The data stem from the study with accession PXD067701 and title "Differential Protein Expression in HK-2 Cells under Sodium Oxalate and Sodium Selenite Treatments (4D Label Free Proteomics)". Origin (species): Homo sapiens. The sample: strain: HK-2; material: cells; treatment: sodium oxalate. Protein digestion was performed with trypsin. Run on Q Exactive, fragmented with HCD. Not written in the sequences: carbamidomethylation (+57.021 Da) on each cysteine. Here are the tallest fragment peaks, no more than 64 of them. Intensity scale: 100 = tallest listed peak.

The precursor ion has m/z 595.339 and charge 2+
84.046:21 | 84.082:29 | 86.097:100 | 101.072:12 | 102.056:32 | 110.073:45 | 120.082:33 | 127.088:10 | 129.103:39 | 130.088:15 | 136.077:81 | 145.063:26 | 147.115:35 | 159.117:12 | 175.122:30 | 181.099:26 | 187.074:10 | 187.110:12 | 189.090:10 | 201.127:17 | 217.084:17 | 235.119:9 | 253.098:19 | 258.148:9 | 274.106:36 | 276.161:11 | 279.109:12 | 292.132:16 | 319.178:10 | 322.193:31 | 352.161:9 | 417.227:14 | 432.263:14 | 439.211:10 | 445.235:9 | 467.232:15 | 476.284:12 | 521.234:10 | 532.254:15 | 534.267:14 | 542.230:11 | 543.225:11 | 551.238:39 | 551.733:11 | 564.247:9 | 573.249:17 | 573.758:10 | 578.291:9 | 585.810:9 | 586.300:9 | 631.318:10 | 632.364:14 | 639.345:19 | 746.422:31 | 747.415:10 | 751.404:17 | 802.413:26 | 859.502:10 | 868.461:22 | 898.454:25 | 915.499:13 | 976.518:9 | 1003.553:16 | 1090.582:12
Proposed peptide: VSGSINTVLGSR
Match probability: 90%
Modifications: none | Formula: C49H88N16O18 | Explained intensity: 21% | Bond coverage: 8 of 11 | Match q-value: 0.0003 | From protein: Perilipin-2 (PLIN2, Q99541) | Residues: 156-167 | Taxon: Homo sapiens | Measured neutral mass: 1188.663 Da | Peptide ends: one end was not made by the enzyme | Order not fixed by the main ion series: G3-S4, T7-V8, G10-S11
Assignments:
86.097,L/I immonium
159.117,a2
175.122,y1
187.110,b2
319.178,y3
432.263,y4
632.364,y6
746.422,y7
859.502,y8
1003.553,y10
1090.582,y11